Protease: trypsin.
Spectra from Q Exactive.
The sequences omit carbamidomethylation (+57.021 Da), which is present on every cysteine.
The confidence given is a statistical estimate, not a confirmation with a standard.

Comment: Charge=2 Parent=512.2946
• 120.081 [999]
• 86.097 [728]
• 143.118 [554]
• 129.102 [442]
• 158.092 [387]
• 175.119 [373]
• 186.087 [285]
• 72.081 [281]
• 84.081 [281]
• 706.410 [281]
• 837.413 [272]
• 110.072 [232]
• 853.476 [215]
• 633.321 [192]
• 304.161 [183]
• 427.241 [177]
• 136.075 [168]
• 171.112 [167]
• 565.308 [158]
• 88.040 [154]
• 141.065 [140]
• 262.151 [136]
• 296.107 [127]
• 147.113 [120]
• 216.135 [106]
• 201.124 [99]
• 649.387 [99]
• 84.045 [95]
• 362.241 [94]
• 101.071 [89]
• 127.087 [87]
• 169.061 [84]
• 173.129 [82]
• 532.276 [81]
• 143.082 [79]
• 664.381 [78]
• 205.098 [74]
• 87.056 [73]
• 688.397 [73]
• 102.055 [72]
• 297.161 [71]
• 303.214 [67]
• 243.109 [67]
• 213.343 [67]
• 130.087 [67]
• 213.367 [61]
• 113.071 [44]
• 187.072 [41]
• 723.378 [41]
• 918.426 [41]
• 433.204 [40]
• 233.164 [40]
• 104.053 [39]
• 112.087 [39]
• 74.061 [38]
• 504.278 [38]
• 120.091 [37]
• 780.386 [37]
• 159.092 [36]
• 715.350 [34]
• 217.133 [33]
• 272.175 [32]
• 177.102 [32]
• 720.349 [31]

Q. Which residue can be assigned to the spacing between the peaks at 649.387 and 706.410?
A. The gap comes to 57.023. The residue that fits is glycine (G), residue mass 57.021.

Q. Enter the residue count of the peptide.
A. A total of 10 residues.

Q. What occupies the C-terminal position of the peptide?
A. It is lysine (K).

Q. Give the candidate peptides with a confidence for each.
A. GLFGSSISKK, 0.98

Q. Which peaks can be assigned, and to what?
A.
mz,ion
84.081,K-NH3 immonium
86.097,L/I immonium
120.081,F immonium
129.102,y(1)-H2O
130.087,y(1)-NH3
143.118,a(2)
147.113,y(1)
171.112,b(2)
362.241,y(3)
427.241,y(8)(2+)
649.387,y(6)
688.397,y(7)-H2O
706.410,y(7)
853.476,y(8)

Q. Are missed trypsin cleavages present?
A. The sequence shows 1: after K9.

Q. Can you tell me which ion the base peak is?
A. The identity of the m/z 120.081 peak is F immonium: the immonium ion of phenylalanine.

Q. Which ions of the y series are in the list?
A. y1, y3, y6, y7 and y8.